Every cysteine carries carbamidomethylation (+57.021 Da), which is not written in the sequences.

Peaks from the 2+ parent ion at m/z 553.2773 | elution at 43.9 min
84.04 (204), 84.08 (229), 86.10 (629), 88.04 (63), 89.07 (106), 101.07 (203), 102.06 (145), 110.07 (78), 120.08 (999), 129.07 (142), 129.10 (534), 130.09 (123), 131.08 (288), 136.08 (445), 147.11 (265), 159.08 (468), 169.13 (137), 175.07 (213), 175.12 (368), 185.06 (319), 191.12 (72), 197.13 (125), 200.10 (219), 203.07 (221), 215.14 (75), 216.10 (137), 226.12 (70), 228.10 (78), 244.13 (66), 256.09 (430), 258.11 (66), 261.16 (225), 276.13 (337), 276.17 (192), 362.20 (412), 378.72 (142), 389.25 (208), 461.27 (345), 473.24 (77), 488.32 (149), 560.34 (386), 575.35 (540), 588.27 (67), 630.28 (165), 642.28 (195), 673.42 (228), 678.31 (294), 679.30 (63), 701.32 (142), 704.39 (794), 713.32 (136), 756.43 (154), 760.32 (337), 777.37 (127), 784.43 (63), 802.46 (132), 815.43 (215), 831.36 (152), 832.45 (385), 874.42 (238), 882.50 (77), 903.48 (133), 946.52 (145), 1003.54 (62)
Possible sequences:
1) DSAQESVITR, 99%
Modifications: none | Formula: C44H76N14O19 | Calculated monoisotopic mass: 1104.5411 Da | Error: -1.0 ppm | Bonds covered: 8 of 9 | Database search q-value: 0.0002 | Species: Mus musculus | Observed mass: 1104.540 Da | Residues whose order the peaks leave open: D1-S2
Ion assignments: immonium E-H2O (84.04) | immonium L/I (86.10) | a_1 (88.04) | immonium Q (101.07) | immonium E (102.06) | a_2 (175.07) | y_1 (175.12) | b_2-H2O (185.06) | b_2 (203.07) | b_3-H2O (256.09) | y_2 (276.17) | y_3 (389.25) | y_4 (488.32) | y_5 (575.35) | y_6 (704.39) | y_7-NH3 (815.43) | y_7 (832.45) | y_8 (903.48)
Apparently also in the isolation window: TGGSEIVVTNK, charge 2, m/z 552.80; its peaks: y_1 (147.11) | b_2 (159.08) | b_3 (216.10) | y_2 (261.16) | y_3 (362.20) | y_4 (461.27) | y_5 (560.34) | y_7 (802.46) | y_9 (946.52) | y_10 (1003.54)

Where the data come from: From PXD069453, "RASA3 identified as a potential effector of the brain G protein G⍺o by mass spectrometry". organism=Mus musculus. The sample: material: whole brain lysate immunoprecipitate; treatment: anti-Gαo IP, GTPγS; dose: 100 µM nucleotide; extract: gel plug in-gel tryptic digest. Enzyme used for proteolysis: trypsin. Instrument used: Q Exactive Plus.